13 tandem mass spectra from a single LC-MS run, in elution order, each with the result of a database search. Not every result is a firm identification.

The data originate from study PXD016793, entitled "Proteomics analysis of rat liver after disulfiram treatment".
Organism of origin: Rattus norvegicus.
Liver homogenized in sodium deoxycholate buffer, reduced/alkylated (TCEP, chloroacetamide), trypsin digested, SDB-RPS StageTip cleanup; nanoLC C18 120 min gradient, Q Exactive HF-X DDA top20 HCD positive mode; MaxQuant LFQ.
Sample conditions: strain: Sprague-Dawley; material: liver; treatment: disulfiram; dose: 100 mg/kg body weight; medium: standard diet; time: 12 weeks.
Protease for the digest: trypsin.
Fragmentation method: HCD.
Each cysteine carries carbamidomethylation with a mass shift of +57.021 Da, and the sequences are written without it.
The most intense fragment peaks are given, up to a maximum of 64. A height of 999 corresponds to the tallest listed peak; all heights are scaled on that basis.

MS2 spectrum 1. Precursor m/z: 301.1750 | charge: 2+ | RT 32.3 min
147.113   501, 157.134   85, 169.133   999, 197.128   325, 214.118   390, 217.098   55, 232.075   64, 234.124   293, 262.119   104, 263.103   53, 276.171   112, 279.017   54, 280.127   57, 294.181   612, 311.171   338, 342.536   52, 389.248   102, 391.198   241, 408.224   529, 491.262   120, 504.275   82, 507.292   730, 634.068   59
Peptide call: AAAAAAR, probability 0.60
Peak identities: 214.118: b3+

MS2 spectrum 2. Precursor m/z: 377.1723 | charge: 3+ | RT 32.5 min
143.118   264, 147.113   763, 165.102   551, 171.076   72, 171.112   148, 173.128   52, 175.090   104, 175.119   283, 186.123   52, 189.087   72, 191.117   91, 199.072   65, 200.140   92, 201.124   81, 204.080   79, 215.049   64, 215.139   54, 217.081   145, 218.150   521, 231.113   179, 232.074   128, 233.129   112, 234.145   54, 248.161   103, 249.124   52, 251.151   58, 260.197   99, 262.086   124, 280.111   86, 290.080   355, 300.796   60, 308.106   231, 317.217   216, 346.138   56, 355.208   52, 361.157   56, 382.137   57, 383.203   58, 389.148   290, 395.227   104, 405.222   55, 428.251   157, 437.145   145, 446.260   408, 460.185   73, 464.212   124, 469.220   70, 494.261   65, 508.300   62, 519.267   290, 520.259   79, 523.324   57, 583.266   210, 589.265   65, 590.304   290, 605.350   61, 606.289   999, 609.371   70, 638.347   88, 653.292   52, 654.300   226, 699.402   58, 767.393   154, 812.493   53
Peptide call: MACEDKFTK, probability 0.90
Cleavages seen: 7 of 8
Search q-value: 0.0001
Peak identities: 147.113: y1+, 767.393: y6+, 464.212: y7++, 175.090: a2+, 395.227: y3+, 248.161: y2+, 638.347: y5+, 523.324: y4+

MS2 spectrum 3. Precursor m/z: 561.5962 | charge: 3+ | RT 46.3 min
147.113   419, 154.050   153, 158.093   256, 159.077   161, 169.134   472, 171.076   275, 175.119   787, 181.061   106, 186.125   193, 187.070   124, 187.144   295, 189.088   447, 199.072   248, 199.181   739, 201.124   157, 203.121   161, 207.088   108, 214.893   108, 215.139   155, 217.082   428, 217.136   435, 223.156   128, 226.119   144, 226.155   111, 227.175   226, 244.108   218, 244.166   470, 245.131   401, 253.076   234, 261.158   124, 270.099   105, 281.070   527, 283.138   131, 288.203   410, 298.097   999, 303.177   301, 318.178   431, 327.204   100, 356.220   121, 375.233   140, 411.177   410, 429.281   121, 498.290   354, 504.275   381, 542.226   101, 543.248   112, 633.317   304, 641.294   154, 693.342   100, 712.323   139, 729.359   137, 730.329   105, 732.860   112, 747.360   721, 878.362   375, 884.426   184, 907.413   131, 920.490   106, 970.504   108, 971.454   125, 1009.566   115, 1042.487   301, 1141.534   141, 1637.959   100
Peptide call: CHLMVASHNEESIR, probability 0.99
Cleavages seen: 12 of 13
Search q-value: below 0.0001
Peak identities: 298.097: b2+, 175.119: y1+, 747.360: y6+, 411.177: b3+, 288.203: y2+, 504.275: y4+, 633.317: y5+, 1042.487: y9+, 158.093: y1-NH3+, 884.426: y7+, 641.294: b5+, 375.233: y3+, 712.323: b6+, 729.359: y6-H2O+, 971.454: y8+, 730.329: y6-NH3+, 270.099: a2+, 542.226: b4+, 693.342: y12++

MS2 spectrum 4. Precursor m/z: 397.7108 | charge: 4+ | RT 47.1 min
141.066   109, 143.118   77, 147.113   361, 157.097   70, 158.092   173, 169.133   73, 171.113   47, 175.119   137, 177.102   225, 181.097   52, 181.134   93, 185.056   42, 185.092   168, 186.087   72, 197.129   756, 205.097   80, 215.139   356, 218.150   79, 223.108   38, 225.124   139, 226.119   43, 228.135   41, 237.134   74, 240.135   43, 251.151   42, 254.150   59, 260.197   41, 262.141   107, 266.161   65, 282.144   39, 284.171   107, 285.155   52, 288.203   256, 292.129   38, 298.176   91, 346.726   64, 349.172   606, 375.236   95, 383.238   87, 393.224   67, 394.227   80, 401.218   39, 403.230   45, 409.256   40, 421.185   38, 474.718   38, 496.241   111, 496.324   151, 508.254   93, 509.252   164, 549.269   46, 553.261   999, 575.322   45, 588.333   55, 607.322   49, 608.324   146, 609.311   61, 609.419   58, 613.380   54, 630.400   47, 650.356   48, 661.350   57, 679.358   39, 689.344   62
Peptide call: LKVEGLDGDGEKEAK, probability 0.90
Cleavages seen: 4 of 14
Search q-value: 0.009
Peak identities: 147.113: y1+, 218.150: y2+, 661.350: y6+, 474.718: y9++

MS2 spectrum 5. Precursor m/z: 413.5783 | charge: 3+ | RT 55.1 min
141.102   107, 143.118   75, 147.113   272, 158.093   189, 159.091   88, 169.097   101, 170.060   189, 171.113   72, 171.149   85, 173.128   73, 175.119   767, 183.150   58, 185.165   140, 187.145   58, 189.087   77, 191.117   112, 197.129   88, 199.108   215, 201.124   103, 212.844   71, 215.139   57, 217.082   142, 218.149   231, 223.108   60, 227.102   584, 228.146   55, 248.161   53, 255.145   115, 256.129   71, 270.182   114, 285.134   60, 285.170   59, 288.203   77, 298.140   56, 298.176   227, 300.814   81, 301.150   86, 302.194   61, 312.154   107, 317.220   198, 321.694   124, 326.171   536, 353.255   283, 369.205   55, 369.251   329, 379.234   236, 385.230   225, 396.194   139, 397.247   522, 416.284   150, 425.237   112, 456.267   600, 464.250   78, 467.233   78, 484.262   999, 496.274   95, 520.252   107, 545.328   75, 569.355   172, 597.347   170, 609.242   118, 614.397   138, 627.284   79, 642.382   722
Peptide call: ARGQALPEVVAK, probability 0.99
Cleavages seen: 9 of 11
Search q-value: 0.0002
Peak identities: 484.262: b5+, 642.382: y6+, 456.267: a5+, 326.171: internal PEV, 147.113: y1+, 218.149: y2+, 317.220: y3+, 569.355: a6+, 597.347: b6+, 416.284: y4+, 396.194: b4-NH3+, 321.694: y6++, 270.182: internal VVA, 425.237: internal PEVV, 201.124: y2-NH3+, 496.274: internal PEVVA, 467.233: b5-NH3+, 545.328: y5+, 285.170: b3+, 228.146: b2+

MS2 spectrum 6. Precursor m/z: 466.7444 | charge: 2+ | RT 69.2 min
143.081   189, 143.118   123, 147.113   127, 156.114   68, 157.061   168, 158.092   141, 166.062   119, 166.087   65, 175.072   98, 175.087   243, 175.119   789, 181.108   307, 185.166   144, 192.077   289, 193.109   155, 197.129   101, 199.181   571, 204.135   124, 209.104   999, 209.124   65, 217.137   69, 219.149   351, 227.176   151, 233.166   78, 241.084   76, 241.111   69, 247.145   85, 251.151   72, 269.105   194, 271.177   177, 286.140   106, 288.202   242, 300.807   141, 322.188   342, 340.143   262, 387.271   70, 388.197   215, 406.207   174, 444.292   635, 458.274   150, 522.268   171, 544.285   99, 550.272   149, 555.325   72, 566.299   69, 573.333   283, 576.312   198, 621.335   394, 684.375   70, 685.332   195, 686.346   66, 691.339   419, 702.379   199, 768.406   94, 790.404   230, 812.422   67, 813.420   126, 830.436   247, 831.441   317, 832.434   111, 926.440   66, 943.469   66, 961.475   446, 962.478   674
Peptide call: AGLDGSERK, probability 0.75 or TEEERLR, probability 0.10
More than one peptide fits the precursor and some of the fragments.
Peak identities (first sequence): 691.339: y6+, 576.312: y5+, 147.113: y1+
Another precursor seems to contribute: LLAHMQEEGVIR, 3+, precursor 465.92. Ions: 175.119: y1+, 227.176: b2+, 288.202: y2+, 387.271: y3+, 444.292: y4+, 573.333: y5+, 702.379: y6+, 830.436: y7+, 961.475: y8+

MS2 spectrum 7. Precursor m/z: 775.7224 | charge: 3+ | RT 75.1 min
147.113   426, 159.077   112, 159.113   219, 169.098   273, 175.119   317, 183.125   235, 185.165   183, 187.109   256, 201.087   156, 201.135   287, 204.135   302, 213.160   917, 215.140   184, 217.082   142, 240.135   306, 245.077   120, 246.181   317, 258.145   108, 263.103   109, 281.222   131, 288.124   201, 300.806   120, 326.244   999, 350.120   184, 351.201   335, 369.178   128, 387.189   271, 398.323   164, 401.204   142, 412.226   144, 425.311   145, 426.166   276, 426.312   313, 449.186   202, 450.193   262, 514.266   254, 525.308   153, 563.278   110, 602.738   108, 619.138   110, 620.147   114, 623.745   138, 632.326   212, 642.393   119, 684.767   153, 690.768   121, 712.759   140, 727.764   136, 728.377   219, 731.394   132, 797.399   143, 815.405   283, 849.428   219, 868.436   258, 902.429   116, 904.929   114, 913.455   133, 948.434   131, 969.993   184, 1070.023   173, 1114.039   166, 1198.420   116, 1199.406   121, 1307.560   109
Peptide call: VSAEIQSVKEEQEHVEQEVK, probability 0.99
Cleavages seen: 10 of 19
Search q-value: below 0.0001
Peak identities: 147.113: y1+, 246.181: y2+, 240.135: b3-H2O+, 169.098: b2-H2O+, 387.189: b4+, 187.109: b2+, 159.113: a2+, 849.428: y14++, 632.326: y5+, 969.993: y16++, 1070.023: y18++, 797.399: b8-NH3+, 401.204: internal SAEI, 913.455: y15++, 731.394: y6+, 369.178: b4-H2O+, 904.929: y15-NH3++, 563.278: y9++, 258.145: b3+

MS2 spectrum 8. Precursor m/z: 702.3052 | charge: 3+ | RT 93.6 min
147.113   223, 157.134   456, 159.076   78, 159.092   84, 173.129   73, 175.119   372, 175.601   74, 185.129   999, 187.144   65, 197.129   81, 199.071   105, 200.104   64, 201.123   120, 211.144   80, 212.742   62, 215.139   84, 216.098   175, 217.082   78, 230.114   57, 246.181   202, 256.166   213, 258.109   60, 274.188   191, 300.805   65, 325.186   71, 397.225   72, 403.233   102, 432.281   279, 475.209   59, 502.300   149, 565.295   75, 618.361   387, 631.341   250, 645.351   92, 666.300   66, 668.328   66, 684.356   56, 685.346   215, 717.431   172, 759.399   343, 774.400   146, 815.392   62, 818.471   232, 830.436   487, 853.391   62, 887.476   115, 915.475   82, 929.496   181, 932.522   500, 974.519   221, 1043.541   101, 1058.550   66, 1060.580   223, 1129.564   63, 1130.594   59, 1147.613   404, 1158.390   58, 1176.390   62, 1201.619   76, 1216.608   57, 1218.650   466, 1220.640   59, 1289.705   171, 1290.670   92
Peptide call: TSSMM(+15.99)M(+15.99)MGASEVAQEVEVR, probability 0.25 or TSSMMM(+15.99)M(+15.99)GASEVAQEVEVR, probability 0.15 or TSSMM(+15.99)MM(+15.99)GASEVAQEVEVR, probability 0.15 or TSSM(+15.99)MM(+15.99)MGASEVAQEVEVR, probability 0.15
Positional isomers that this scan does not fully resolve.
Peak identities (first sequence): 830.436: y7+, 175.119: y1+, 759.399: y6+, 631.341: y5+, 274.188: y2+, 929.496: y8+, 216.098: internal GAS, 502.300: y4+, 403.233: y3+, 1058.550: y9+, 258.109: b3-H2O+, 1158.390: b11-H2O+, 1216.608: y11+
Another precursor seems to contribute: IAASQNTVWSVVK, 2+, precursor 701.89. Ions: 147.113: y1+, 185.129: b2+, 246.181: y2+, 256.166: b3+, 432.281: y4+, 618.361: y5+, 717.431: y6+, 818.471: y7+, 932.522: y8+, 1060.580: y9+, 1147.613: y10+, 1218.650: y11+

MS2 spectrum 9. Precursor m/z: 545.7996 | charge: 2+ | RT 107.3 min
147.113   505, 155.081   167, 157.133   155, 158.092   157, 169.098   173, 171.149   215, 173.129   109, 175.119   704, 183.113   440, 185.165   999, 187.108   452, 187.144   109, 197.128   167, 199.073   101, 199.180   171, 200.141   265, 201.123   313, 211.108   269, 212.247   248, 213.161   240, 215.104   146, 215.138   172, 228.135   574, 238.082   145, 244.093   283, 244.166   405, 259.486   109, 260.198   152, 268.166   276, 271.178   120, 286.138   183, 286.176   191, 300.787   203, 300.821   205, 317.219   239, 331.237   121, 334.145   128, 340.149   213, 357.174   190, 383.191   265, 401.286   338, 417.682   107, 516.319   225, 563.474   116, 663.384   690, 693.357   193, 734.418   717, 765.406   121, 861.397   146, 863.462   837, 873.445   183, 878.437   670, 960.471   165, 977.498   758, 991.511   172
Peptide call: INEAFDLLR, probability 0.99
Cleavages seen: 7 of 8
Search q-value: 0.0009
Peak identities: 863.462: y7+, 977.498: y8+, 734.418: y6+, 175.119: y1+, 663.384: y5+, 228.135: b2+, 401.286: y3+, 211.108: b2-NH3+, 200.141: a2+, 516.319: y4+, 340.149: b3-NH3+, 357.174: b3+, 960.471: y8-NH3+, 158.092: y1-NH3+, 271.178: y2-NH3+

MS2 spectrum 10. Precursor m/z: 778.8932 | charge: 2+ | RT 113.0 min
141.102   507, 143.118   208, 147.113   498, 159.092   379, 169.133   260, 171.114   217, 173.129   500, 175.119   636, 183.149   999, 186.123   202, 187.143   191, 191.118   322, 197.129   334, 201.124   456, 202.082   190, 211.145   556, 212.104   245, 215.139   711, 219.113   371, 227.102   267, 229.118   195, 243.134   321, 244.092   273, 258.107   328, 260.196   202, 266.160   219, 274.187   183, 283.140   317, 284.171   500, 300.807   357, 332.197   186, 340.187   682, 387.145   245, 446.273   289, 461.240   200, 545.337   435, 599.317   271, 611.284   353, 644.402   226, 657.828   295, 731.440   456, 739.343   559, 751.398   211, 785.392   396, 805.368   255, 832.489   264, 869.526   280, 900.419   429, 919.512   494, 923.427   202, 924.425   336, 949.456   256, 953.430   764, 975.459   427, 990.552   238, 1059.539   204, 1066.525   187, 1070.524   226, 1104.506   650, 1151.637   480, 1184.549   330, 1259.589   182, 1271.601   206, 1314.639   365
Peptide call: EIPIEGLEFMGHGK, probability 0.90
Cleavages seen: 6 of 13
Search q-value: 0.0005
Peak identities: 215.139: a2+, 340.187: b3+, 1104.506: y10+, 147.113: y1+, 975.459: y9+, 1314.639: y12+, 243.134: b2+, 657.828: y12++, 805.368: y7+, 186.123: y2-H2O+

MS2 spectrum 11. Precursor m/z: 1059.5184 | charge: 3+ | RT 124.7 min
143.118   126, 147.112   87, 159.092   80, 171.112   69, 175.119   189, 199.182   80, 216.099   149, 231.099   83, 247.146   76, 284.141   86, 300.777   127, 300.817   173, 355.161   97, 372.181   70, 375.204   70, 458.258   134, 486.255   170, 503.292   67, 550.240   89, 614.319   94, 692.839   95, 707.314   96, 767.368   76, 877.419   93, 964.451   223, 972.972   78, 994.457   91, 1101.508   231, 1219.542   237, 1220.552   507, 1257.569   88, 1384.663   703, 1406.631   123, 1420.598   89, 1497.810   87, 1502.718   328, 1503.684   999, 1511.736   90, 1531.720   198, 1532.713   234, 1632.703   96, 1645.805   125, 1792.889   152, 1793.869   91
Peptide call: KGGFLGEDQGTAEELLFPSVHSAVETACAR, probability 0.90
Cleavages seen: 9 of 29
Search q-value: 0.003
Peak identities: 1384.663: y13+, 1532.713: b15+, 1101.508: y10+, 964.451: y9+, 1531.720: y14+, 175.119: y1+, 1792.889: b17+, 1645.805: b16+, 707.314: y6+, 692.839: y13++, 877.419: y8+, 375.204: internal GGFL, 503.292: b5+

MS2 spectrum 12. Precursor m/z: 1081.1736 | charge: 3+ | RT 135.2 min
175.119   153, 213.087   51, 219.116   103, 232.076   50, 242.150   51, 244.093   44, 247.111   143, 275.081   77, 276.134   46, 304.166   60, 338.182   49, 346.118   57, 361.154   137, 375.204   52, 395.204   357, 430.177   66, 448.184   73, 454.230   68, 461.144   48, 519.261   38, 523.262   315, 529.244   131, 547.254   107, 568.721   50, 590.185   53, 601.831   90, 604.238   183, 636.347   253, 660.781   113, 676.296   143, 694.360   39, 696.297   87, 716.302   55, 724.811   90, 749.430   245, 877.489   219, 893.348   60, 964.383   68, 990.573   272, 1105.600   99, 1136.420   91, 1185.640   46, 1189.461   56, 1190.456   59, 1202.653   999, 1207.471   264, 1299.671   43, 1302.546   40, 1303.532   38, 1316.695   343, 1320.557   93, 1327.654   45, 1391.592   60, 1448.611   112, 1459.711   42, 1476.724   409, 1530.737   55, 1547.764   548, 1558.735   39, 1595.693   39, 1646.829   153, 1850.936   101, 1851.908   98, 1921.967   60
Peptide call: M(+15.99)VNSVEGCAGDALAGFVACNPDLQLLQGYR, probability 0.99
Cleavages seen: 25 of 29
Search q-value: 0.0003
Peak identities: 1202.653: y10+, 1547.764: y13+, 1476.724: y12+, 395.204: y3+, 1316.695: y11+, 523.262: y4+, 990.573: y8+, 1207.471: b12+, 636.347: y5+, 749.430: y6+, 877.489: y7+, 1646.829: y14+, 175.119: y1+, 676.296: b6+, 247.111: b2+, 361.154: b3+, 529.244: b5-H2O+, 1448.611: b15+, 547.254: b5+, 219.116: a2+, 1850.936: y16+, 1105.600: y9+, 1320.557: b13+, 601.831: y10++, 275.081: internal CN, 448.184: b4+, 454.230: internal PDLQ, 964.383: b9+, 430.177: b4-H2O+, 304.166: internal GFV, 1391.592: b14+, 1921.967: y17+, 893.348: b8+, 1190.456: b12-NH3+, 346.118: internal ACN, 1189.461: b12-H2O+, 1530.737: y13-NH3+, 375.204: internal AGFV, 213.087: internal PD, 242.150: internal LQ, 232.076: internal CA, 338.182: y2+, 276.134: internal AGF, 244.093: internal AGD, 1299.671: y11-NH3+, 1459.711: y12-NH3+, 1302.546: b13-H2O+, 1595.693: b16+, 519.261: a5+, 1303.532: b13-NH3+

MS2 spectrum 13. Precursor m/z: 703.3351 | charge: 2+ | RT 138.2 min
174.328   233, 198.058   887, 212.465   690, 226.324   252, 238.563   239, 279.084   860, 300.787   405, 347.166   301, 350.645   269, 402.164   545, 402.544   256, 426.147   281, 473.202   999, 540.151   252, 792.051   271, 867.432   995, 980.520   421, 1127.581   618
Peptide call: MM(+15.99)FLSSATAFQR, probability 0.45 or M(+15.99)MFLSSATAFQR, probability 0.45
Positional isomers that this scan does not fully resolve.
Peak identities (first sequence): 867.432: y8+, 279.084: b2+, 1127.581: y10+, 980.520: y9+, 426.147: b3+